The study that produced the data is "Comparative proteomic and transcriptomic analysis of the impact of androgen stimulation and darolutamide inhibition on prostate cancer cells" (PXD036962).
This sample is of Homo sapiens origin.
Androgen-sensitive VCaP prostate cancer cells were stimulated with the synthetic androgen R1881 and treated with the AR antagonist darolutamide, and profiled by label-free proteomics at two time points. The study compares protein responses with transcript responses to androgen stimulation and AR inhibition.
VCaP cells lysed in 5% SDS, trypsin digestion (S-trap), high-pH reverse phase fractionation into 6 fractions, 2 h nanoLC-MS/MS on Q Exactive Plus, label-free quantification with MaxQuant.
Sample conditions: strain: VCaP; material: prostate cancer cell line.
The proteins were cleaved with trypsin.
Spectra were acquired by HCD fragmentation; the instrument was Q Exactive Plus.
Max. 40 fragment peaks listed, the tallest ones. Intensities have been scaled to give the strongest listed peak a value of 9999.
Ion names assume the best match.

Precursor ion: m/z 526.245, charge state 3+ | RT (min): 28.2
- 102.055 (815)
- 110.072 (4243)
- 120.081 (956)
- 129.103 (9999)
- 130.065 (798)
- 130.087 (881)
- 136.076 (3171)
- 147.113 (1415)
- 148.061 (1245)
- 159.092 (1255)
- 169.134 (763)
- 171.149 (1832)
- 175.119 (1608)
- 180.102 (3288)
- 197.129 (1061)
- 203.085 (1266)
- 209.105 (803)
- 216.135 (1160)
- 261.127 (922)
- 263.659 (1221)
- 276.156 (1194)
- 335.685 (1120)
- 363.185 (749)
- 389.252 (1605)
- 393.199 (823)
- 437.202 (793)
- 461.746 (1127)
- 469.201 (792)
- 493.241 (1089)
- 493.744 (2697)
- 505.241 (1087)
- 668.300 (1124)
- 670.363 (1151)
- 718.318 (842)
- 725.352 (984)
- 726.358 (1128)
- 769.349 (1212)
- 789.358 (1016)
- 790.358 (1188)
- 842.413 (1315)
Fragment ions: y1 = 175.119, y3 = 389.252, y4++ = 263.659, y6 = 670.363, y6++ = 335.685, y7++ = 393.199, y8 = 842.413, imm(E) = 102.055, imm(H) = 110.072, imm(W) = 159.092
Leading candidate: KGM(ox)WSEGN(deam)GSHTIR
Assignment confidence: 80%
Alternative assignments: KGMW(ox)SEGN(deam)GSHTIR, 5%
Protein's organism: Homo sapiens
Precursor neutral mass: 1575.713 Da